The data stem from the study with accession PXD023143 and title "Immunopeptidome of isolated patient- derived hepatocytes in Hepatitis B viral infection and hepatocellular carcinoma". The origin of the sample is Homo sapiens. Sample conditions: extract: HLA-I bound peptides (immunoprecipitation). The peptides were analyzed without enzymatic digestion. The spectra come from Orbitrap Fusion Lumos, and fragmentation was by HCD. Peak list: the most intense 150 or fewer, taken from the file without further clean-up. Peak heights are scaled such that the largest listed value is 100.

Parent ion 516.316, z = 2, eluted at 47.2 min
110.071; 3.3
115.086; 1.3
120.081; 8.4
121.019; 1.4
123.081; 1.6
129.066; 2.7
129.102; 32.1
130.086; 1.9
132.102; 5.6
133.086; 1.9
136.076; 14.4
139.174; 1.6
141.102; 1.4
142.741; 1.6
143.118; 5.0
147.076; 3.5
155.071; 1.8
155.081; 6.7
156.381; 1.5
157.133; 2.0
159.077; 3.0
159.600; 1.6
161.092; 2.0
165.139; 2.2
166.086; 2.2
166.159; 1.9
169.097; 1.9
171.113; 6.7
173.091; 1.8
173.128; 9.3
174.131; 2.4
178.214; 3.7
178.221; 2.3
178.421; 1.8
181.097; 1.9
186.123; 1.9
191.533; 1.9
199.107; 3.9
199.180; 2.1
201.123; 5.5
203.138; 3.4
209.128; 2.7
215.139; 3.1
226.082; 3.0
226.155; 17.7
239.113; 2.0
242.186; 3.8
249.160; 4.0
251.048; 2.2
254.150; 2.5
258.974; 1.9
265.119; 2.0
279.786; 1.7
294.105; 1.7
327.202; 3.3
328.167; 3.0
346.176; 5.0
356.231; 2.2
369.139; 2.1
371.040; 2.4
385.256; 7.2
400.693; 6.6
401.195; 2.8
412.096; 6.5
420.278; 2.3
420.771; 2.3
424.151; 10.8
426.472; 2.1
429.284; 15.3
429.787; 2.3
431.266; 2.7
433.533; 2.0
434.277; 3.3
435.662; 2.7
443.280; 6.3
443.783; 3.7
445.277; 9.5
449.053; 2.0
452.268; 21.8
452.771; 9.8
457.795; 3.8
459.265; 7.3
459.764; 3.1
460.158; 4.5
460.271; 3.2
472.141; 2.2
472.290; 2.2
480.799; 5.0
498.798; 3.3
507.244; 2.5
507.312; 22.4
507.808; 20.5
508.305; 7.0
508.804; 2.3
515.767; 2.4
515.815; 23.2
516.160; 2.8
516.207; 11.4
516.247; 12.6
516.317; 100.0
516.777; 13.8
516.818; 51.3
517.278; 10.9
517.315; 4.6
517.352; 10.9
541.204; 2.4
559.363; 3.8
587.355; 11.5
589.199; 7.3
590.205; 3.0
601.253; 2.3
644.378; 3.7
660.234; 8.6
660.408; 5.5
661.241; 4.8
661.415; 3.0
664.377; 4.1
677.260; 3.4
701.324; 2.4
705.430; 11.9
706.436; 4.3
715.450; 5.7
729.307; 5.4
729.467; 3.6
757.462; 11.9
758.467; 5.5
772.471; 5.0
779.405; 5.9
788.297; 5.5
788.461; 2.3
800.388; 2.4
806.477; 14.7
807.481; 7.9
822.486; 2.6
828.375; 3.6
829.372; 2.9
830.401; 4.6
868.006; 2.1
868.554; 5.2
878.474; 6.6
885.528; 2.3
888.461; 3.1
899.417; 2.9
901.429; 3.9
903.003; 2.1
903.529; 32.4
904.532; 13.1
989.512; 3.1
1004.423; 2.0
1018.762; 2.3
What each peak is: y2 = 147.076, y5 = 445.277, y7 = 705.430, y8 = 806.477, y9 = 903.529, y9 2+ = 452.268, b2 = 226.155, b3 = 327.202, b5 = 587.355, b6 = 715.450, b7 = 772.471, b8 2+ = 443.280, y2-H2O = 129.066, y8-H2O = 788.461, b2-NH3 = 209.128, b8-H2O 2+ = 434.277, a5 = 559.363, prec-H2O 2+ = 507.312, prec 2+ = 516.317, internal PTF-H2O = 328.167, internal PTF = 346.176, internal KGIG = 356.231, internal PTFIKG = 644.378, immonium F = 120.081, b8 2+ isotope = 443.783, y9 2+ isotope = 452.771, prec-H2O 2+ isotope = 507.808, prec-H2O 2+ 2nd isotope = 508.305, prec-H2O 2+ 3rd isotope = 508.804, prec 2+ isotope = 516.818, prec 2+ 2nd isotope = 517.315, y7 isotope = 706.436, y8 isotope = 807.481, y9 isotope = 904.532
Proposed peptide: KPTFIKGIGA
Confidence: confident
Modified residues: none | Formula: C49H82N12O12 | Share of listed intensity explained: 46% | Backbone bonds with an ion: 7 of 9 | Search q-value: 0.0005 | Protein match: DNA damage-binding protein 2 (DDB2, Q92466) | Species: Homo sapiens | Residues whose order the peaks leave open: F4-I5, G9-A10